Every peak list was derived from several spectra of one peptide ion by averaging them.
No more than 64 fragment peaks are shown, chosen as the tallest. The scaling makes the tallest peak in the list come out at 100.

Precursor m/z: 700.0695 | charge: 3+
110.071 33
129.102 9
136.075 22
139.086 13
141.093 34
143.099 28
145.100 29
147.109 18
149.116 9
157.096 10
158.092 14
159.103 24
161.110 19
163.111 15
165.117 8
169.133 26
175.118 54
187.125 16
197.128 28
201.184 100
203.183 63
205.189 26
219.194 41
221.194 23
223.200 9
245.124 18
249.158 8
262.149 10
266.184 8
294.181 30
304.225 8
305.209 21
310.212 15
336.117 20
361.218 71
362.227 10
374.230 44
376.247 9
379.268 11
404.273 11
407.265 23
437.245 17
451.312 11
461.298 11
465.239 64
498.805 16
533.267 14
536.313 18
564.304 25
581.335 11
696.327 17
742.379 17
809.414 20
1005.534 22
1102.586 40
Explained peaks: y1+ +R at 175.12 | y2+ +S at 262.15 | y3+ +V at 361.22 | y5+ +GD at 533.27 | y6+ +Y at 696.33 | y7+ +I at 809.41 | y9+ +PV at 1005.53 | y10+ +P at 1102.59 | b1+ +[+304.2054]-C[+57.0215] at 465.24 | b2+ +V at 564.30 | b3++ +K[+304.2054] at 498.81 | y1-NH3+ at 158.09 | y2-NH3+ at 245.12 | a1+ at 437.25 | a2+ at 536.31 | int. PPV at 294.18 | int. PVI at 310.21 | int. YGD at 336.12 | int. PPVI at 407.27 | Y immonium at 136.08 | tag ion at 305.21 | y3+ isotope at 362.23
Possible sequences:
  [+304.2054]-C[+57.0215]VK[+304.2054]PPVIYGDVSR, 0.99
Explained intensity: 43%
Bonds covered: 10 of 12
Order taken from the database: P5-V6, G9-D10

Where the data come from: Sample: Arabidopsis thaliana. Fragmentation method: HCD.